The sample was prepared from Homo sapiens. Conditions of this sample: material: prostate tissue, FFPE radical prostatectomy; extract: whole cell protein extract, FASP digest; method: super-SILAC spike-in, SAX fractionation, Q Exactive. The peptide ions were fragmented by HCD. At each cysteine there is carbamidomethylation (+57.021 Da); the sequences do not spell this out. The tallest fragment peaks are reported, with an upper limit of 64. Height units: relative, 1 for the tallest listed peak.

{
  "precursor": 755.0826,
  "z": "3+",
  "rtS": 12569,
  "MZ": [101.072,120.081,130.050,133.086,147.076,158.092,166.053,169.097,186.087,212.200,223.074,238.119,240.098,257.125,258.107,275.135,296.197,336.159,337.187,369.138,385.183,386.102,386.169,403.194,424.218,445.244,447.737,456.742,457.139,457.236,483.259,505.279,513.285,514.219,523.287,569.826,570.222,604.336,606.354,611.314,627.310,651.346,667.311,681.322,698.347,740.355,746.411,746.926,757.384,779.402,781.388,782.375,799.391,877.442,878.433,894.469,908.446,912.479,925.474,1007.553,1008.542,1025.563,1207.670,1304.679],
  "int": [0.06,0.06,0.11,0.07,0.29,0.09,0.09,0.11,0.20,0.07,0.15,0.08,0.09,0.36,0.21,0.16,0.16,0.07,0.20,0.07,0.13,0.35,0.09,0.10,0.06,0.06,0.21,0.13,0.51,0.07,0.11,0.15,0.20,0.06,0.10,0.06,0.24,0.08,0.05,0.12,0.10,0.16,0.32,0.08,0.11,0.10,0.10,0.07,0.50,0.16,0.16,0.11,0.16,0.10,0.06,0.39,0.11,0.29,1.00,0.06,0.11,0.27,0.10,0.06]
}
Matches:
1. NAAQELATLLLSLPAPASVQQQ | 99%
Modified residues: none
Precursor error: +1.8 ppm
Intensity explained: 61%
Backbone bonds with an ion: 13 of 21
Source protein: E3 ubiquitin-protein ligase UBR4 (UBR4, Q5T4S7)
Taxon: Homo sapiens
Measured neutral mass: 2262.226 Da
Matched peaks: [(101.072, "immonium Q"), (130.050, "y1-NH3"), (147.076, "y1"), (158.092, "a2"), (169.097, "PA internal"), (186.087, "b2"), (240.098, "b3-NH3"), (257.125, "b3"), (258.107, "y2-NH3"), (275.135, "y2"), (337.187, "PAPA internal"), (385.183, "b4"), (386.169, "y3-NH3"), (403.194, "y3"), (424.218, "PAPAS internal"), (483.259, "PASVQ internal"), (523.287, "PAPASV internal"), (611.314, "PASVQQ internal"), (627.310, "b6"), (681.322, "b7-NH3"), (698.347, "b7"), (740.355, "y7-NH3"), (757.384, "y7"), (781.388, "b8-H2O"), (782.375, "b8-NH3"), (799.391, "b8"), (894.469, "b9-H2O"), (908.446, "y9-NH3"), (912.479, "b9"), (925.474, "y9"), (1007.553, "b10-H2O"), (1008.542, "b10-NH3"), (1025.563, "b10"), (1207.670, "b12-H2O")]